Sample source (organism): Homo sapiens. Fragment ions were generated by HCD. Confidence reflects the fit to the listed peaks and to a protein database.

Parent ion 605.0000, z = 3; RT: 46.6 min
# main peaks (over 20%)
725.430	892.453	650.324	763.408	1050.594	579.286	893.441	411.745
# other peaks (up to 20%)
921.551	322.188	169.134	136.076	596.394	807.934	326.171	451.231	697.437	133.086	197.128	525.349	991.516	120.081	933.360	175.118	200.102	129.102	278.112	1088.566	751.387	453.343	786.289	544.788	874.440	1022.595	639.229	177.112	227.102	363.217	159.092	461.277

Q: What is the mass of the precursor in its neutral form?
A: Subtract 1.00728 from the m/z and multiply the result by 3: 1811.978 Da.

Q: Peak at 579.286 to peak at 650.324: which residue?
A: For a gap of 71.038, the match is alanine (A), with residue mass 71.037.

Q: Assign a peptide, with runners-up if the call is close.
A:
#1 (+42.01)-KRVVAEPVELAQEFR	0.90

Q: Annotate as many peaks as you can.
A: 725.43 is b6, 892.45 is y7, 650.32 is y5, 763.41 is y6, 1050.59 is b9, 579.29 is y4, 411.75 is b7(2+), 921.55 is b8, 322.19 is y2, 169.13 is internal PV-28, 596.39 is b5, 326.17 is internal EPV, 451.23 is y3, 697.44 is a6, 197.13 is internal PV, 525.35 is b4, 991.52 is y8, 120.08 is imm. F, 175.12 is y1, 200.10 is internal AQ, 1088.57 is y9, 544.79 is y9(2+), 874.44 is y7-18, 1022.60 is a9, 227.10 is internal EP, 363.22 is b6(2+), 461.28 is b8(2+)

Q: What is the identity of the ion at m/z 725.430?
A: Peak at m/z 725.430, assigned b6: the first 6 residues (KRVVAE), charge 1+.